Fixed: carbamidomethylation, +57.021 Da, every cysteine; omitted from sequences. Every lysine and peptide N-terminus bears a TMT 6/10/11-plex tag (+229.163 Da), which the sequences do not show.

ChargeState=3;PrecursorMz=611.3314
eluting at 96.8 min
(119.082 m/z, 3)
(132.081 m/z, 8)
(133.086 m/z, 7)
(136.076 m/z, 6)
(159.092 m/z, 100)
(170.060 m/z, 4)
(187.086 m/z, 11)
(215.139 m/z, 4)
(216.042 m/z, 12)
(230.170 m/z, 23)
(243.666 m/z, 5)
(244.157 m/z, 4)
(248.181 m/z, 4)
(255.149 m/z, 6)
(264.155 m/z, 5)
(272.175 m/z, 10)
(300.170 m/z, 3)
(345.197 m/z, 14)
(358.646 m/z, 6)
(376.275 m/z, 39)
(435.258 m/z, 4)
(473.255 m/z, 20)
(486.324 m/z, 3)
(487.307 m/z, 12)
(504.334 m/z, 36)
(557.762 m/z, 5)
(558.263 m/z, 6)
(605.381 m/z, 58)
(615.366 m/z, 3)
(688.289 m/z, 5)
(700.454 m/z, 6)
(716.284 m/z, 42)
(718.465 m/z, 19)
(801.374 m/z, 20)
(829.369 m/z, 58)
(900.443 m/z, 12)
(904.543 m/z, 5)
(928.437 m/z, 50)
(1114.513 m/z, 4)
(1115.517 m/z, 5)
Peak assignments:
159.092 → Imm-W
605.381 → y3
829.369 → b4
928.437 → b5
716.284 → b3
376.275 → y1
504.334 → y2
230.170 → cleaved tag
473.255 → b2
801.374 → a4
718.465 → y4
345.197 → b1
216.042 → Imm-Y(ph)
900.443 → a5
487.307 → y2-NH3
272.175 → int. WL-CO
136.076 → Imm-Y
700.454 → y4-H2O
688.289 → a3
904.543 → y5
1115.517 → b6 iso1
1114.513 → b6
215.139 → int. LT
244.157 → y2-NH3++
300.170 → int. WL
486.324 → y2-H2O
ID: DQY[Phospho]LVWLTQK (confidence 0.99)
Modifications: phosphorylation on Y3; Chemical formula: C77[13C]8H133N16[15N]2O24P; Calculated monoisotopic mass: 1830.9687 Da; Bond coverage: 9 of 9; Order taken from the database: none

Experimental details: The sample originates from Homo sapiens. Recorded for this sample: strain: patient-derived xenograft line GBM84; material: glioblastoma xenograft tumour tissue; health: glioblastoma; method: TMT6plex labelling. Protein digestion was performed with trypsin. Dissociation method: HCD.